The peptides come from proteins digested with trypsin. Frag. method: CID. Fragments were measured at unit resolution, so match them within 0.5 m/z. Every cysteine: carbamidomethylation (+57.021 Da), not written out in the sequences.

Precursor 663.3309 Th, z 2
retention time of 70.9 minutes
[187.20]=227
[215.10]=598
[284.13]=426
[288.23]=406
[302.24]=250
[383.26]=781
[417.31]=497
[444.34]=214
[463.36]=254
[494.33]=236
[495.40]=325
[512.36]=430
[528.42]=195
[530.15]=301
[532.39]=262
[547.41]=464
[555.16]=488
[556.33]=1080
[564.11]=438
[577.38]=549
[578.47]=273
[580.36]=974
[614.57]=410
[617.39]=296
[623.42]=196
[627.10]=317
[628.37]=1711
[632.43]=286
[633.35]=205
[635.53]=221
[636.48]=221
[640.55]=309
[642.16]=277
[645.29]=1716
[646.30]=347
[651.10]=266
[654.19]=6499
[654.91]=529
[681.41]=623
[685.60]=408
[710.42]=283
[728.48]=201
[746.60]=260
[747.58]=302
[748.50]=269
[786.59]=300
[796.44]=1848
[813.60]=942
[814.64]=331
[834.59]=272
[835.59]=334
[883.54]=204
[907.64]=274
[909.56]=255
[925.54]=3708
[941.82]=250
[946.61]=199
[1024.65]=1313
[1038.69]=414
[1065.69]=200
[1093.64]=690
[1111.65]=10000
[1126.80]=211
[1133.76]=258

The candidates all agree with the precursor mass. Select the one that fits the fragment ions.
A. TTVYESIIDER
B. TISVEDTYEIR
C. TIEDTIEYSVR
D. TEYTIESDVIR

B.

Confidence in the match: 99%
Fragment annotation:
a2	187.20
b2	215.10
b3-H2O	284.13
y2	288.23
b3	302.24
b4-H2O	383.26
y3	417.31
b5-H2O	512.36
y9²⁺	556.33
y4	580.36
a6	617.39
b6-NH3	628.37
b6	645.29
b6 M+1	646.30
precursor-H2O²⁺	654.19
y5	681.41
b7-H2O	728.48
b7	746.60
y6	796.44
b8	909.56
y7	925.54
y8	1024.65
b9	1038.69
y9-H2O	1093.64
y9	1111.65